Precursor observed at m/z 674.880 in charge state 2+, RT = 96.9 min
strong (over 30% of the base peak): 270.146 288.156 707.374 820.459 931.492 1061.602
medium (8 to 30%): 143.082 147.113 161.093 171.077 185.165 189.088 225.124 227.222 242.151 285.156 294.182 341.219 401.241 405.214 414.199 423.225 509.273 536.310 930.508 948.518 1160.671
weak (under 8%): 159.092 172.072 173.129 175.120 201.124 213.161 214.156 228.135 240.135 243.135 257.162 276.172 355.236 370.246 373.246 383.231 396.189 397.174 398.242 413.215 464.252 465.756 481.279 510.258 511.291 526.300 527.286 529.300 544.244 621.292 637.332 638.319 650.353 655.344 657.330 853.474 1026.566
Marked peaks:
m/z 147.113: y1
m/z 294.182: y2
m/z 423.225: y3
m/z 536.310: y4
m/z 650.353: y5
m/z 707.374: y6
m/z 820.459: y7
m/z 948.518: y8
m/z 1061.602: y9
m/z 1160.671: y10
m/z 189.088: b2
m/z 288.156: b3
m/z 401.241: b4
m/z 529.300: b5
m/z 276.172: y2-H2O
m/z 405.214: y3-H2O
m/z 930.508: y8-H2O
m/z 931.492: y8-NH3
m/z 465.756: y8-H2O²⁺
m/z 171.077: b2-H2O
m/z 270.146: b3-H2O
m/z 383.231: b4-H2O
m/z 511.291: b5-H2O
m/z 161.093: a2
m/z 373.246: a4
m/z 172.072: internal-GN
m/z 173.129: internal-TV-CO
m/z 185.165: internal-VL-CO
m/z 201.124: internal-TV
m/z 213.161: internal-VL
m/z 214.156: internal-LQ-CO
m/z 225.124: internal-IE-H2O
m/z 228.135: internal-NI
m/z 242.151: internal-LQ
m/z 243.135: internal-IE
m/z 285.156: internal-LGN
m/z 341.219: internal-VLQ
m/z 355.236: internal-LQL
m/z 398.242: internal-LGNI
m/z 413.215: internal-QLGN
m/z 414.199: internal-GNIE
Candidate peptides: {"STVLQLGNIEFK": "confident"}
Molecular formula: C61H101N15O19
Share of listed intensity explained: 87%
Backbone bonds with an ion: 10 of 11
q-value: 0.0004
Observed mass: 1347.745 Da
Peptide ends: one end was not made by the enzyme

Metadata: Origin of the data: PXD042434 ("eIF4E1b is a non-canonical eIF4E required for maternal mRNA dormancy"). The sample was prepared from Danio rerio. Proteins were proteolysed with trypsin. Fragmentation was carried out by HCD.